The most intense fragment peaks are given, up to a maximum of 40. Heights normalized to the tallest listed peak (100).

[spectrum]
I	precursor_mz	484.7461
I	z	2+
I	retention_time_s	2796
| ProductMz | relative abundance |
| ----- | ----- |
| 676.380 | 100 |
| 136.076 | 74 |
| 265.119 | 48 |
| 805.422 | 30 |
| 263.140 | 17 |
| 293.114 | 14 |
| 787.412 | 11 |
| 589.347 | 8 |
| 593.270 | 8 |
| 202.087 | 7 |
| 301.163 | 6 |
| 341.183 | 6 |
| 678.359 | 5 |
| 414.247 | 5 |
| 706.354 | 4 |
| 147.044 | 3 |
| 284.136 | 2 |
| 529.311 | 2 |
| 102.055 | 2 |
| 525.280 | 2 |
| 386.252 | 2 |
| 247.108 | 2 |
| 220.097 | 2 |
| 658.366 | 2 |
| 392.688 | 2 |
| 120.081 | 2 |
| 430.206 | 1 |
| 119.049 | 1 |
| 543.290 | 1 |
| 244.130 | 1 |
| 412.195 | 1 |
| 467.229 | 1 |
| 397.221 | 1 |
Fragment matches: 263.14 [y2], 589.35 [y5], 676.38 [y6], 805.42 [y7], 293.11 [b2], 593.27 [b5], 706.35 [b6], 658.37 [y6-18], 787.41 [y7-18], 265.12 [a2], 678.36 [a6], 301.16 [internal-SGR], 414.25 [internal-SGRI], 430.21 [internal-ESGR], 102.06 [imm. E], 120.08 [imm. F], 136.08 [imm. Y]
Potential peptides:
1. YESGRIPF (prob. 99%)
Modified residues: none; Calculated monoisotopic mass: 967.4763 Da; Precursor mass error: +1.4 ppm; Intensity explained: 90%; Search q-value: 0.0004; Protein match: Sushi domain-containing protein 2 (SUSD2, Q9UGT4); Location: 121-128; Organism: Homo sapiens; Observed mass: 967.478 Da

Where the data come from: organism=Homo sapiens. Experimental condition: method: Orbitrap Fusion Lumos, chymotrypsin digest, EThcD. The digesting enzyme was chymotrypsin. Peptides were fragmented with HCD.